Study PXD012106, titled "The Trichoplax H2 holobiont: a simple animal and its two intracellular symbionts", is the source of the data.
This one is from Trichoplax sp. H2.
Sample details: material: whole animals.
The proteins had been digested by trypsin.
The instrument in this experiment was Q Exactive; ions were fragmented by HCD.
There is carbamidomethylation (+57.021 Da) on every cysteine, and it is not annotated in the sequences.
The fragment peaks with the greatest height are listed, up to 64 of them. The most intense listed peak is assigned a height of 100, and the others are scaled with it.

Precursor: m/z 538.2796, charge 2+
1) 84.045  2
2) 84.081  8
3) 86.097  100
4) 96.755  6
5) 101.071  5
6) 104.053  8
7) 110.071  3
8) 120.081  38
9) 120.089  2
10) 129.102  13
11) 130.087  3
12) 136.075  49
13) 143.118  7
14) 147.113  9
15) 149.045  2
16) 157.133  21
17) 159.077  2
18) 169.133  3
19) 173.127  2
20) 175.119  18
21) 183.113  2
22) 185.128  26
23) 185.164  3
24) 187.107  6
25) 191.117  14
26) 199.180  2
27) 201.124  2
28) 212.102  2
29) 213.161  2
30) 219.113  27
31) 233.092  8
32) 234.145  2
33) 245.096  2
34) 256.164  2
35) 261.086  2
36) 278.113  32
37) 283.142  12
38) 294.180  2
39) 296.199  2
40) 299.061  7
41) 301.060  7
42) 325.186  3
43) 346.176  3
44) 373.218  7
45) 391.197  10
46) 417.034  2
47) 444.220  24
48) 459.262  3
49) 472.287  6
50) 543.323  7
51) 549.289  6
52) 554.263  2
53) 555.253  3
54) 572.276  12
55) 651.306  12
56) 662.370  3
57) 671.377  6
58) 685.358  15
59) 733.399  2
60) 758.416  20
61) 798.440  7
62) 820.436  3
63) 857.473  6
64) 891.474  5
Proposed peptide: YNLLQPGDR
Confidence in the match: very high
Mods: none
Formula: C47H74N14O15
Backbone bonds with an ion: 5 of 8
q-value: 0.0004
Protein match: Lysine--tRNA ligase (TRIADDRAFT_50208, B3RVL3)
Residues the ladder does not order: Y1-N2, P6-D8
Peaks accounted for:
* 84.045 = Imm-Q-NH3
* 86.097 = Imm-L/I
* 101.071 = Imm-Q
* 136.075 = Imm-Y
* 175.119 = y1
* 261.086 = b2-NH3
* 278.113 = b2
* 391.197 = b3
* 444.220 = y4
* 554.263 = y5-H2O
* 555.253 = y5-NH3
* 572.276 = y5
* 685.358 = y6
* 798.440 = y7
Probable co-eluting peptide: IAASALSDISK/2 at m/z 538.30, with y1 147.113, b2 185.128, y2 234.145, b3 256.164, y5 549.289, y6 662.370, y8 820.436, y9 891.474